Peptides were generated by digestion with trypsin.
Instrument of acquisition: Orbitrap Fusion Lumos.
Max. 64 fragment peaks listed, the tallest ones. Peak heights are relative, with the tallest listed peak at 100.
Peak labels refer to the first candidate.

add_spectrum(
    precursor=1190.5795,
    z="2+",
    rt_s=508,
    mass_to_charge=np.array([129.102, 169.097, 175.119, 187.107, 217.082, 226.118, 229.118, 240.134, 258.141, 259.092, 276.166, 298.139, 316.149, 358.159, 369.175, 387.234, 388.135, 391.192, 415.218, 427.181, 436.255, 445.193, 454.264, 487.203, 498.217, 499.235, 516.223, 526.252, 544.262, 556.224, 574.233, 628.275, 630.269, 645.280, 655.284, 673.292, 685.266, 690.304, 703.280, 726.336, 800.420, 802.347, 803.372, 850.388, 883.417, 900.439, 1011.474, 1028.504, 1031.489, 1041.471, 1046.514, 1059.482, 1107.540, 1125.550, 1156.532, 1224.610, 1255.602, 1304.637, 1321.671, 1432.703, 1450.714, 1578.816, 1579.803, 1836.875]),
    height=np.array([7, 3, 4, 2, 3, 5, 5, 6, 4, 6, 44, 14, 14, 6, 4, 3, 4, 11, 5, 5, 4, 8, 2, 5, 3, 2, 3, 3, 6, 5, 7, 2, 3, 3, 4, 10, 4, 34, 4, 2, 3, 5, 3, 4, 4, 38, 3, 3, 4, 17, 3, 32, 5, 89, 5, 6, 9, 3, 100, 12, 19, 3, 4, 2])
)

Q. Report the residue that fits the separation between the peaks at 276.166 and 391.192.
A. The interval measures 115.026 and matches aspartate (D), residue mass 115.027.

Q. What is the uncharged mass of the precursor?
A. The calculation (m/z − 1.00728) × 2 returns 2379.144 Da.

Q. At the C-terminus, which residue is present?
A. Residue: arginine (R).

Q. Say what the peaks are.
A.
  175.12 y1 +R
  276.17 y2 +T
  391.19 y3 +D
  690.30 y6 +PSD
  900.44 y8 +PL
  1028.50 y9 +Q
  1125.55 y10 +P
  1224.61 y11 +V
  1321.67 y12 +P
  1450.71 y13 +E
  1578.82 y14 +K
  187.11 b2 +VS
  316.15 b3 +E
  415.22 b4 +V
  544.26 b5 +E
  802.35 b7 +EE
  1059.48 b9 +KE
  1156.53 b10 +P
  1255.60 b11 +V
  883.42 y8-NH3
  1011.47 y9-NH3
  1107.54 y10-H2O
  1304.64 y12-NH3
  1432.70 y13-H2O
  169.10 b2-H2O
  298.14 b3-H2O
  526.25 b5-H2O
  1041.47 b9-H2O
  1031.49 a9
  217.08 int SE
  226.12 int PQ
  229.12 int EV
  259.09 int EE
  358.16 int EVE
  388.14 int EEE
  436.26 int PQPL
  445.19 int SEVE
  454.26 int KEPV
  487.20 int EVEE

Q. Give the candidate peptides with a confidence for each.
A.
1. VSEVEEEKEPVPQPLPSDDTR 99%

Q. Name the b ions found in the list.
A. b2, b3, b4, b5, b7, b9, b10 and b11.